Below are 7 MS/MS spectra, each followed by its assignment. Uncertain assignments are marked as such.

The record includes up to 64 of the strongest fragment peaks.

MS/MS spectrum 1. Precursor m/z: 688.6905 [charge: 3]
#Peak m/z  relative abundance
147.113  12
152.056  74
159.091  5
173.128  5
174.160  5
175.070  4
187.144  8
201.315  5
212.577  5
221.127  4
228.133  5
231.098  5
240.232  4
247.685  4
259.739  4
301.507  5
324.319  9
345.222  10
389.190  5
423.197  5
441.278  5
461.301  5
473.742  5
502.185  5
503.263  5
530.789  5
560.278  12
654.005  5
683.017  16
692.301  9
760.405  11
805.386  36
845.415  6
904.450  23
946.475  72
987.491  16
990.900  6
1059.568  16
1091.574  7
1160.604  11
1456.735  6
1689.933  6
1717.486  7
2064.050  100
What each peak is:
* 147.113 = y1
* 473.742 = b9^2+
* 503.263 = y8^2+
* 683.017 = parent-NH3^3+
* 760.405 = y13^2+
* 845.415 = b8
* 946.475 = b9
* 987.491 = y8-H2O
* 1059.568 = b10
* 2064.050 = parent
Peptide: IVTC(cam)ASRGTLC(cam)VNEEVKK
Assignment confidence: fairly confident
Mass error: -0.3 ppm
From protein: ATP-dependent DNA helicase chl-1 (chl-1, Q21489)

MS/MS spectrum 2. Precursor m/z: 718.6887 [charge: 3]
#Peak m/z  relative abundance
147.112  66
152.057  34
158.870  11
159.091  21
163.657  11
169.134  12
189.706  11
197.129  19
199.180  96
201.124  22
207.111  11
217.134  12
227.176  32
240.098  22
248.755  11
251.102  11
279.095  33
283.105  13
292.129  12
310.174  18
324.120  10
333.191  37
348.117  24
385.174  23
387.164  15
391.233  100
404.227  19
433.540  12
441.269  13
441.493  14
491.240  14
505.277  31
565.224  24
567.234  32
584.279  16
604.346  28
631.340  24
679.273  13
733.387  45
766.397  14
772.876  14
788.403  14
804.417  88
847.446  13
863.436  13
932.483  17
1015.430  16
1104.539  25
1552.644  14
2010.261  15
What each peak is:
* 147.112 = y1
* 199.180 = a2
* 227.176 = b2
* 292.129 = internal-YQ
* 391.233 = y3
* 505.277 = y4
* 604.346 = y5
* 631.340 = b5
* 733.387 = y6
* 804.417 = y7
* 932.483 = y8
* 1104.539 = y10
Peptide: LIEQFYQQGDQAEVNPFK
Assignment confidence: confident
Mass error: +0.6 ppm
From protein: Vitellogenin-3 (vit-3, Q9N4J2)

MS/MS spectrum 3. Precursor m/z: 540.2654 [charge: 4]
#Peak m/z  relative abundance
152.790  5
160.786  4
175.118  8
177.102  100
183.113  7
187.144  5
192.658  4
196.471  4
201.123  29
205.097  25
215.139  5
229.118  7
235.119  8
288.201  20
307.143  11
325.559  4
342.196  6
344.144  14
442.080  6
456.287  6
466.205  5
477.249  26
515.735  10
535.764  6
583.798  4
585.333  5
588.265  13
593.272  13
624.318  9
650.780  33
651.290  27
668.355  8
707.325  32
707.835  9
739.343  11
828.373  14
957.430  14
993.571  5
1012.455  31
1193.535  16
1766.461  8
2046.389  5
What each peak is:
* 201.123 = a2
* 229.118 = b2
* 307.143 = y2
* 344.144 = b3
* 466.205 = b8^2+
* 477.249 = y4
* 515.735 = b9^2+
* 535.764 = parent-H2O^4+
* 588.265 = b10-H2O^2+
* 624.318 = y5
* 739.343 = y6
* 1012.455 = b9-H2O
* 1193.535 = b10
Peptide: EVDGQHHQVYLLDFGLC(cam)K
Assignment confidence: confident
Mass error: +0.5 ppm
From protein: Protein kinase domain-containing protein (CELE_ZK354.2, Q8MPS7)

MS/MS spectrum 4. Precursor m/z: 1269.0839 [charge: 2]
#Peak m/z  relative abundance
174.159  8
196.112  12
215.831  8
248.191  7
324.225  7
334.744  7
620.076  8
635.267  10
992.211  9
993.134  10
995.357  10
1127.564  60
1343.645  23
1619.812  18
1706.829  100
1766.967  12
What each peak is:
* 1127.564 = y10
* 1343.645 = y12
* 1619.812 = y14
* 1706.829 = y15
Peptide: QDAC(cam)WAVSYLTDGPDEQIELAR
Assignment confidence: tentative

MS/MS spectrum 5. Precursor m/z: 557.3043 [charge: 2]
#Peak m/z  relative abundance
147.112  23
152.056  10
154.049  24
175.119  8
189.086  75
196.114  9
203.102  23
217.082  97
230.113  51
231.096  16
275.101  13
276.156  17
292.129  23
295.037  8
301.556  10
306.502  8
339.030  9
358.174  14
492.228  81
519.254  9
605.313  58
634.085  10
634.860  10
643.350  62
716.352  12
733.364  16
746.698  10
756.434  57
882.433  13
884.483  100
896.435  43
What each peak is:
* 175.119 = y1
* 230.113 = b2
* 358.174 = b3
* 643.350 = y6
* 756.434 = y7
Peptide: TQQLGVQSPR
Assignment confidence: fairly confident
Mass error: +0.2 ppm
From protein: Midasin (CELE_F55F10.1, L8E6W9)

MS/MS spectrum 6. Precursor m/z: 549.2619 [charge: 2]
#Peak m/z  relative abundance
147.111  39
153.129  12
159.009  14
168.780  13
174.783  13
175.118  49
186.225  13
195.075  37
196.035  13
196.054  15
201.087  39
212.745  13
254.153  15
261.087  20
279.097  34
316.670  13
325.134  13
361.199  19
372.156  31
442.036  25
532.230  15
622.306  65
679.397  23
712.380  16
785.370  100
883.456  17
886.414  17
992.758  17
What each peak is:
* 175.118 = y1
* 195.075 = b2-NH3
* 361.199 = y2
* 622.306 = y4
* 785.370 = y5
* 886.414 = y6
Peptide: NPTYNFWR
Assignment confidence: confident
Mass error: +0.2 ppm
From protein: CCR4-NOT transcription complex subunit let-711 (let-711, Q20937)

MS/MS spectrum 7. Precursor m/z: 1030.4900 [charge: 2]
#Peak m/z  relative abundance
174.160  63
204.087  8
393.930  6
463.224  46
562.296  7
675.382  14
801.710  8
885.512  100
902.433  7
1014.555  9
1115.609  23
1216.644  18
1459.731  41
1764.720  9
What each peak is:
* 463.224 = y4
* 562.296 = y5
* 675.382 = y6
* 885.512 = y8
* 1014.555 = y9
* 1115.609 = y10
* 1216.644 = y11
* 1459.731 = y13
Peptide: EGLDGEDQTTEPLLVNSSR
Assignment confidence: fairly confident
Mass error: -2.5 ppm
From protein: DNA-directed RNA polymerase subunit (rpoa-1, G5ED21)

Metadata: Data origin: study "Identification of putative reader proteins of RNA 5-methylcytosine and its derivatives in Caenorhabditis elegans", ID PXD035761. Taxon: Caenorhabditis elegans. Digestion of the proteins employed trypsin. Instrument used: Q Exactive. Fragment peaks have been charge-reduced to 1+ wherever their charge could be determined.